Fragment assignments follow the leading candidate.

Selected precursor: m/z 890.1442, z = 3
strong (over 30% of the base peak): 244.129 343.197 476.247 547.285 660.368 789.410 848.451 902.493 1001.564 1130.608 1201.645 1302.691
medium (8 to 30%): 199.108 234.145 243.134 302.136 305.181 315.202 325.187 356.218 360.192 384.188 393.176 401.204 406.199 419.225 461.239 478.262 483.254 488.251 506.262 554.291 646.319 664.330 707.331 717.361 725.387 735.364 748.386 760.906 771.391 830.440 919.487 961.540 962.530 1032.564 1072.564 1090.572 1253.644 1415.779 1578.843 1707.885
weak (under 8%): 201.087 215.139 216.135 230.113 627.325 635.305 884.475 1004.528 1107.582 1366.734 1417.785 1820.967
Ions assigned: 234.145 = y2 +SK; 305.181 = y3 +A; 419.225 = y4 +N; 476.247 = y5 +G; 547.285 = y6 +A; 660.368 = y7 +L; 789.410 = y8 +E; 902.493 = y9 +L; 1001.564 = y10 +V; 1130.608 = y11 +E; 1201.645 = y12 +A; 1302.691 = y13 +T; 1415.779 = y14 +L; 1578.843 = y15 +Y; 1707.885 = y16 +E; 1820.967 = y17 +L; 244.129 = b3 +TAA; 343.197 = b4 +V; 506.262 = b5 +Y; 664.330 = b7 +SA; 735.364 = b8 +A; 848.451 = b9 +I; 961.540 = b10 +L; 1090.572 = b11 +E; 1253.644 = b12 +Y; 1366.734 = b13 +L; 230.113 = y5-NH3 2+; 325.187 = b4-H2O; 488.251 = b5-H2O; 646.319 = b7-H2O; 717.361 = b8-H2O; 830.440 = b9-H2O; 1072.564 = b11-H2O; 216.135 = a3; 315.202 = a4; 884.475 = parent-NH3 3+; 201.087 = int. AE; 215.139 = int. LT; 243.134 = int. LE; 302.136 = int. TAE; 356.218 = int. ILE; 393.176 = int. YSAA; 401.204 = int. TAEV; 406.199 = int. LEY
Hits: {"TAAVYSAAILEYLTAEVLELAGNASK": "very high, 99%"}
PTMs: none | Molecular formula: C120H194N28O40 | Calculated mass: 2667.4007 Da | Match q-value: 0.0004 | Order not fixed by the main ion series: T1-A3, S6-A7, S25-K26

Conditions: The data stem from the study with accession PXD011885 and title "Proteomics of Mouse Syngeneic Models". The origin of the sample is Mus musculus. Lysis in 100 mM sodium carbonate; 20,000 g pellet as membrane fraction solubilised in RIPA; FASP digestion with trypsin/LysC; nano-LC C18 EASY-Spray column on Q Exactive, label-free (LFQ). Sample conditions: strain: CT26; tumor type: colorectal cancer; extract: membrane-enriched fraction. Digestion protease: trypsin. Fragment spectra were generated by HCD and measured on Q Exactive.